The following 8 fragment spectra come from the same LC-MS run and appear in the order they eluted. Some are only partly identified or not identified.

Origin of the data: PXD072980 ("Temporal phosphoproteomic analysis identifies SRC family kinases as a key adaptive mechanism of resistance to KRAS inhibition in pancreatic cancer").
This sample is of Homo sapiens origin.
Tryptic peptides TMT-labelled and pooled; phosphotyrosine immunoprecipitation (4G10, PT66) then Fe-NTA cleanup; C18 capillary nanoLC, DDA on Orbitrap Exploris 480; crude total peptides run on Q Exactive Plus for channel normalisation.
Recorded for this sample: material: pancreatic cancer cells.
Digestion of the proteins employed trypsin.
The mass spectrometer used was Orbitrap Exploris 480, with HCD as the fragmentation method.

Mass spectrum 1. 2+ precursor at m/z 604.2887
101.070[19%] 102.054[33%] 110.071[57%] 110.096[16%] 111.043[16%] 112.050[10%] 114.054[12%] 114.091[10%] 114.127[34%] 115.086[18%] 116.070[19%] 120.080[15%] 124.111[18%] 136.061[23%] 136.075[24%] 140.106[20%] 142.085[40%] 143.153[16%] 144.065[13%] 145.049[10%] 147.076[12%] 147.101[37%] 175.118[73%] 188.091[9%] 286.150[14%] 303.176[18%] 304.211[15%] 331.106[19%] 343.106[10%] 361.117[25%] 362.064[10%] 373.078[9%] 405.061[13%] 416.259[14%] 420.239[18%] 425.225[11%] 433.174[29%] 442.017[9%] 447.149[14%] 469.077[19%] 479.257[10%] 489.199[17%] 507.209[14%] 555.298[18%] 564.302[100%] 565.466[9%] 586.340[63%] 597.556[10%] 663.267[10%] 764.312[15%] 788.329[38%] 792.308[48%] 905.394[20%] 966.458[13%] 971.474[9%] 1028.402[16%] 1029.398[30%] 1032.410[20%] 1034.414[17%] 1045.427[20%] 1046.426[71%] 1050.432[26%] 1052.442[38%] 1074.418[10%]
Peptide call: [+42.0106]-MSSGASASALQR, probability 0.90
Backbone bonds with an ion: 3 of 11
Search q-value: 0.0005
Observed mass: 1206.563 Da
Ions assigned: imm Q 101.07; y1 175.12; y2-NH3 286.15; y2 303.18; y3 416.26; b9 792.31; b10 905.39

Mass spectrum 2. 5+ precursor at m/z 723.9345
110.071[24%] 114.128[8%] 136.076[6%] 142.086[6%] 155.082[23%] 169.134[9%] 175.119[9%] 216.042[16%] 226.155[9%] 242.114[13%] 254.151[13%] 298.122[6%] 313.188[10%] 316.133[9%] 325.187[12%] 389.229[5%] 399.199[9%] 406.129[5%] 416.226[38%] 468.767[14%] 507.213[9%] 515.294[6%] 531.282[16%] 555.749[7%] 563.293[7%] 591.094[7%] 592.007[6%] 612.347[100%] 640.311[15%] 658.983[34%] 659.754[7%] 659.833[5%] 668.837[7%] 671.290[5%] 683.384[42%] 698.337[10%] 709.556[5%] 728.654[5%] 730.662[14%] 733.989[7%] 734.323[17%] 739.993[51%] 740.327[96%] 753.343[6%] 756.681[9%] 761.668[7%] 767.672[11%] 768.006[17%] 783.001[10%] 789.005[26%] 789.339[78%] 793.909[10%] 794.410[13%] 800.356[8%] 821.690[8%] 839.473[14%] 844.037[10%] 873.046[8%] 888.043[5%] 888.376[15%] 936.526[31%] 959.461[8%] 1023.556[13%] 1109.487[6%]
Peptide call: [+304.2071]-GGHHRPDSSTLHTDDGY[+79.9663]MPM[+15.9949]SPGVAPVPSGR, probability 0.55; [+304.2071]-GGHHRPDSSTLHTDDGY[+79.9663]M[+15.9949]PMSPGVAPVPSGR, probability 0.40
Observed mass: 3614.636 Da
Ions assigned, assuming the first: imm H 110.07; imm Y 136.08; internal PG 155.08; y1 175.12; imm Y(ph) 216.04; internal SPG 242.11; internal PGV 254.15; internal PGVA 325.19; y4-NH3 399.20; y4 416.23; y10(2+) 468.77; y5 515.29; b7(2+) 531.28; b13(3+) 563.29; y6 612.35; b16(3+) 658.98; b10-H2O(2+) 659.83; b10(2+) 668.84; y7 683.38; b17(3+) 739.99; b17(3+) M+1 740.33; b12(2+) 793.91; b12(2+) M+1 794.41; y9 839.47; y10 936.53; b15(2+) 959.46; y11 1023.56; b17(2+) 1109.49

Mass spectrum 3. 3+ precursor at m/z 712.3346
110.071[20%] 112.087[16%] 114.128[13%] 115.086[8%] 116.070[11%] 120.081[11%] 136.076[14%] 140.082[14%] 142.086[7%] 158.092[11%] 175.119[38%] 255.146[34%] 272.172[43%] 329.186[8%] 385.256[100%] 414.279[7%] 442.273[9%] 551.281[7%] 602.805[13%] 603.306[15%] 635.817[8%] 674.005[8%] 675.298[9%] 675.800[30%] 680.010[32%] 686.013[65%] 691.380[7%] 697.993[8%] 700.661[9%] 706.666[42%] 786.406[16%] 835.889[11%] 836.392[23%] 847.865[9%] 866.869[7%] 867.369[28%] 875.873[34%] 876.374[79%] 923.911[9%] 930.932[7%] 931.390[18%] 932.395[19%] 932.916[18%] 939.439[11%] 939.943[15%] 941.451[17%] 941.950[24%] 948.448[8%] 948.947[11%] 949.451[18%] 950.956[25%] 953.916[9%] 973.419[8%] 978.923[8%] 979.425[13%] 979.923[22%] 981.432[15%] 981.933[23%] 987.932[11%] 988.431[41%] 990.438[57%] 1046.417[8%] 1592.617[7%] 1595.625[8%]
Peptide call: [+304.2071]-HNTEFRDSTY[+79.9663]DLPR, probability 0.98
Backbone bonds with an ion: 8 of 13
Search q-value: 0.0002
Observed mass: 2133.982 Da
Ions assigned: imm H 110.07; imm R-NH3 112.09; imm F 120.08; imm Y 136.08; y1-NH3 158.09; y1 175.12; y2-NH3 255.15; y2 272.17; b3(2+) 329.19; y3 385.26; a1 414.28; b1 442.27; b7(2+) 602.81; b7(2+) M+1 603.31; y10(2+) 675.30; p-NH3(3+) 706.67; b4 786.41; b11-H2O(2+) 866.87; b11(2+) 875.87; y7 931.39; y7 M+1 932.40; y8 1046.42

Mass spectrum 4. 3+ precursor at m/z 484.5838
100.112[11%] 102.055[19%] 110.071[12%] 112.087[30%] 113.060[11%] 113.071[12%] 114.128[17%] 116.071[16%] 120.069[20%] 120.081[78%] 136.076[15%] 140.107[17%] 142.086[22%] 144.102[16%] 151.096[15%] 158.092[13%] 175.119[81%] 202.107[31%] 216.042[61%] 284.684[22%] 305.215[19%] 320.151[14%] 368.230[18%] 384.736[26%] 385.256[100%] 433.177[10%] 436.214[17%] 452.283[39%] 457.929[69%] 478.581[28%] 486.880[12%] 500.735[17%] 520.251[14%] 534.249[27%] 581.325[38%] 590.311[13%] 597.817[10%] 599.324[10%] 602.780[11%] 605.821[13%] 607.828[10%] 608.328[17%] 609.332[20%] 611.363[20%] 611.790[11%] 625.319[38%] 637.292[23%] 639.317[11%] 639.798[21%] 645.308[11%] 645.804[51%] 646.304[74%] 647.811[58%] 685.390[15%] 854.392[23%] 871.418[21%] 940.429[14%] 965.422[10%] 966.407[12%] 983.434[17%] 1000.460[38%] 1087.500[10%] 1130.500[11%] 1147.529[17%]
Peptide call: [+304.2071]-FEY[+79.9663]SRPIR, probability 0.99
Backbone bonds with an ion: 4 of 7
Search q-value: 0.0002
Observed mass: 1450.730 Da
Ions assigned: imm E 102.06; imm R-NH3 112.09; imm F 120.08; imm Y 136.08; y1-NH3 158.09; y1 175.12; imm Y(ph) 216.04; cleaved tag 305.22; y3-NH3 368.23; y3 385.26; y6(2+) 436.21; b1 452.28; p-H2O(3+) 478.58; y7(2+) 500.74; b5(2+) 534.25; b2 581.33; y5-NH3 611.36; b7(2+) 639.32; y6-NH3 854.39; y6 871.42; y7-NH3 983.43; y7 1000.46

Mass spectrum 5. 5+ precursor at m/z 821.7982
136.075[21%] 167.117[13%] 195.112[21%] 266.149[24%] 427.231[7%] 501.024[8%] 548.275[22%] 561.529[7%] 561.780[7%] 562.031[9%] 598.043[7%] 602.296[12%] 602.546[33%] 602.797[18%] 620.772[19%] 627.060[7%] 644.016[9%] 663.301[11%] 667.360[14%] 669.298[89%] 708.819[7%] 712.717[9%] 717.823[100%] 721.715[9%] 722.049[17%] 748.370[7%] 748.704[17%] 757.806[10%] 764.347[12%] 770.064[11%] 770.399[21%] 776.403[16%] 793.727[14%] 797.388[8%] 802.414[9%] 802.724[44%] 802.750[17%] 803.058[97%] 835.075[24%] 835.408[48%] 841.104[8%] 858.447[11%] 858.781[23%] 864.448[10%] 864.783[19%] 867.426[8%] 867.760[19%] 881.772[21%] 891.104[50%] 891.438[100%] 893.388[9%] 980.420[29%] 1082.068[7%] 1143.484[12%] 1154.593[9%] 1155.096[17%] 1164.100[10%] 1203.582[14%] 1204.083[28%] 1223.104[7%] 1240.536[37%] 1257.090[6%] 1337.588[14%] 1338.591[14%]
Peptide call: [+304.2071]-RRPHK[+304.2071]EEEEEAYY[+79.9663]PPAPPPYSETDSQASR, probability 0.90; [+304.2071]-RRPHK[+304.2071]EEEEEAY[+79.9663]YPPAPPPYSETDSQASR, probability 0.05
Backbone bonds with an ion: 14 of 28
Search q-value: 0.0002
Observed mass: 4103.955 Da
Ions assigned, assuming the first: imm Y 136.08; internal PP-CO 167.12; internal PP 195.11; internal PPA 266.15; y5 548.28; y11(2+) 620.77; y6 663.30; b11(3+) 667.36; y12(2+) 669.30; y13-H2O(2+) 708.82; y13(2+) 717.82; b12(3+) 721.72; b12(3+) M+1 722.05; y7 764.35; b13(3+) 802.72; b13(3+) M+1 803.06; b14(3+) 835.08; b14(3+) M+1 835.41; b15(3+) 867.43; b15(3+) M+1 867.76; b16(3+) 891.10; b16(3+) M+1 891.44; y8 893.39; y9 980.42; b12(2+) 1082.07; y10 1143.48; b13(2+) 1203.58; b13(2+) M+1 1204.08; y11 1240.54; y12 1337.59; y12 M+1 1338.59

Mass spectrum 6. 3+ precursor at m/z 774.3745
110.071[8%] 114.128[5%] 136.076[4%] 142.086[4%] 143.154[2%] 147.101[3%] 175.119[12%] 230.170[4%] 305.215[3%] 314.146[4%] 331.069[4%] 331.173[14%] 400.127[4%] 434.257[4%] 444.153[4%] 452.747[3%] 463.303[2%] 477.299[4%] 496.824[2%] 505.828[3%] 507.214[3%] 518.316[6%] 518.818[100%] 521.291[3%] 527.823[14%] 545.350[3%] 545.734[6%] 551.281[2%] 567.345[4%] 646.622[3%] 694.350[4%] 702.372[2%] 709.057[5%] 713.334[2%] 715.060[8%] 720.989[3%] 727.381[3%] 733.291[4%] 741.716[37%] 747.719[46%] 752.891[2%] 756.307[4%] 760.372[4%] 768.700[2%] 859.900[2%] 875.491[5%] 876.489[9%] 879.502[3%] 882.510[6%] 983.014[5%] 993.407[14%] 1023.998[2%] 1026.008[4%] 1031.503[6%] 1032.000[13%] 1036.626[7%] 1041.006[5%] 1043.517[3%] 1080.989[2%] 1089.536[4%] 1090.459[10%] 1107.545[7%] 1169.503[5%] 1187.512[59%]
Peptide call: [+304.2071]-ESK[+304.2071]T[+79.9663]PPPYSVY[+79.9663]ER, probability 0.95
Backbone bonds with an ion: 8 of 12
Observed mass: 2320.102 Da
Ions assigned: imm Y 136.08; y1 175.12; cleaved tag 305.22; b1 434.26; b3(2+) 477.30; b4-H3PO4(2+) 518.82; b2 521.29; y8(2+) 545.73; b5-H3PO4(2+) 567.35; y5 733.29; p-H3PO4(3+) 741.72; p-NH3(3+) 768.70; y7 993.41; b4-H3PO4 1036.63; y8 1090.46; y9-H2O 1169.50; y9 1187.51

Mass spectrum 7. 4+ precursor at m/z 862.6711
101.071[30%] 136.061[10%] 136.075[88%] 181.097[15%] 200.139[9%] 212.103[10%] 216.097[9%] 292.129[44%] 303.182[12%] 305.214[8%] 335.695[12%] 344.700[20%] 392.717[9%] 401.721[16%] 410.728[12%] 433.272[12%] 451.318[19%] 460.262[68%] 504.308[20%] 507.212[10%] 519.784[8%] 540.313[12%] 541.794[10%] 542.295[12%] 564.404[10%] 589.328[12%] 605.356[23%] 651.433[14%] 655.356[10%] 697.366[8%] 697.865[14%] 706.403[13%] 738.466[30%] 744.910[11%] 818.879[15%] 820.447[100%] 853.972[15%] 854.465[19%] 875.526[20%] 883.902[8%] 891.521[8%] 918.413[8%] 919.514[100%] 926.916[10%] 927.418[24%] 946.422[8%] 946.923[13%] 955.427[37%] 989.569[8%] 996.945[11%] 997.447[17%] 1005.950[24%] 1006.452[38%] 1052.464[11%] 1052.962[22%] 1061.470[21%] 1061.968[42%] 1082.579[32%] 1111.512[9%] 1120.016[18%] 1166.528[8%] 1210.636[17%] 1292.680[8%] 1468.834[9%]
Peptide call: [+304.2071]-QATTNVYQVQTGSEY[+79.9663]TDTSNHSSLK[+304.2071], probability 0.99
Backbone bonds with an ion: 21 of 24
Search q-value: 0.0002
Observed mass: 3446.655 Da
Ions assigned: imm Q 101.07; imm Y 136.08; internal TN 216.10; internal YQ 292.13; cleaved tag 305.21; b1 433.27; y1 451.32; b2 504.31; y2 564.40; y8(2+) 589.33; b3 605.36; y3 651.43; y10(2+) 697.37; y10(2+) M+1 697.87; b4 706.40; y4 738.47; y11(2+) 818.88; b5 820.45; y5 875.53; a6 891.52; b6 919.51; y13(2+) 926.92; y14-H2O(2+) 946.42; y14-H2O(2+) M+1 946.92; y14(2+) 955.43; y6 989.57; y15-H2O(2+) 996.95; y15-H2O(2+) M+1 997.45; y15(2+) 1005.95; y15(2+) M+1 1006.45; y16-NH3(2+) 1061.47; y16-NH3(2+) M+1 1061.97; b7 1082.58; b8 1210.64; y9 1292.68

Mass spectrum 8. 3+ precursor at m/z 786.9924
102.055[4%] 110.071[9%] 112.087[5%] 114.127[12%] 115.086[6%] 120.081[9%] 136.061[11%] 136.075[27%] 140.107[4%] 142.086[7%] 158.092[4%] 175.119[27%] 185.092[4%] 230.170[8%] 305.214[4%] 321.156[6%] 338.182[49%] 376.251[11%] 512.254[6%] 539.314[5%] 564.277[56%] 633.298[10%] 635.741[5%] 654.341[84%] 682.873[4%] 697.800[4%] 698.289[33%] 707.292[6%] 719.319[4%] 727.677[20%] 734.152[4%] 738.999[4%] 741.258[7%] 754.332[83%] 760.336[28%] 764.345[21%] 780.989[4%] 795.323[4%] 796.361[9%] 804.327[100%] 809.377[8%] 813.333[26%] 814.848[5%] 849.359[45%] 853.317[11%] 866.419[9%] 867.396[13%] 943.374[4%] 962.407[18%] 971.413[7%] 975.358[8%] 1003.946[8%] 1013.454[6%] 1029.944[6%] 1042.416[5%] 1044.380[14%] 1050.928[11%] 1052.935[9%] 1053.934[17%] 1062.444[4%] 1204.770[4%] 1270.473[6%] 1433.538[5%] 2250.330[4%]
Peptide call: [+304.2071]-AYDPDY[+79.9663]ERAYS[+79.9663]PEYR, probability 0.99
Backbone bonds with an ion: 9 of 14
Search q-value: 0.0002
Observed mass: 2357.955 Da
Ions assigned: imm E 102.06; imm R-NH3 112.09; imm Y 136.08; y1-NH3 158.09; y1 175.12; cleaved tag 305.21; y2-NH3 321.16; y2 338.18; b1 376.25; y8-H3PO4(2+) 512.25; b2 539.31; y4 564.28; y5-H3PO4 633.30; b3 654.34; b8(2+) 697.80; y10-H3PO4(2+) 698.29; internal PDY[+79.9663]ER 741.26; p-H3PO4(3+) 754.33; p-H2O(3+) 780.99; y6-H3PO4 796.36; y12-H3PO4(2+) 804.33; b10(2+) 814.85; b11-H3PO4(2+) 849.36; y12(2+) 853.32; b5 866.42; y7-H3PO4 867.40; y14-H3PO4(2+) 943.37; b13-H3PO4(2+) 962.41